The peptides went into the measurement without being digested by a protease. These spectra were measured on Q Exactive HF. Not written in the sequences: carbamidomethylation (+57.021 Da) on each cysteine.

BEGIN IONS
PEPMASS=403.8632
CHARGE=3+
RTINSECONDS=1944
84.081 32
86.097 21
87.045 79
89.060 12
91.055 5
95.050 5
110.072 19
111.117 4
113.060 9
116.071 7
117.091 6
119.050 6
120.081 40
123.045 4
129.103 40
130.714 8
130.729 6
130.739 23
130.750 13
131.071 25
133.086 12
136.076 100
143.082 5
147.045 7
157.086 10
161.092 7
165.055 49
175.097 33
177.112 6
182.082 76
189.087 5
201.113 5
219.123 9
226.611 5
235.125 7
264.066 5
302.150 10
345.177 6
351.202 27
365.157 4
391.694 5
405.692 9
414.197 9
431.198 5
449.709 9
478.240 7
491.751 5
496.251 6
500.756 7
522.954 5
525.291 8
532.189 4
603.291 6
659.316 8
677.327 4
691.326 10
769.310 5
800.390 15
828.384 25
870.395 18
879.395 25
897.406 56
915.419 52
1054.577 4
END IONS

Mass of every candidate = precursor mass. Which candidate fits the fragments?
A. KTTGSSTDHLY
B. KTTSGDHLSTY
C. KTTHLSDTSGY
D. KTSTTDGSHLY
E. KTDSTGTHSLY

(E)
Matched b and y fragment ions: 3 for A, 2 for B, 2 for C, 3 for D and 6 for E.

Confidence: high, 99%
Fragment annotation: 182.08 y1, 677.33 y6, 345.18 b3, 691.33 b7, 828.38 b8, 915.42 b9, 659.32 y6-H2O, 414.20 b4-H2O, 405.69 b8-H2O++, 897.41 b9-H2O, 800.39 a8, 84.08 Imm-K-NH3, 86.10 Imm-L/I, 110.07 Imm-H, 136.08 Imm-Y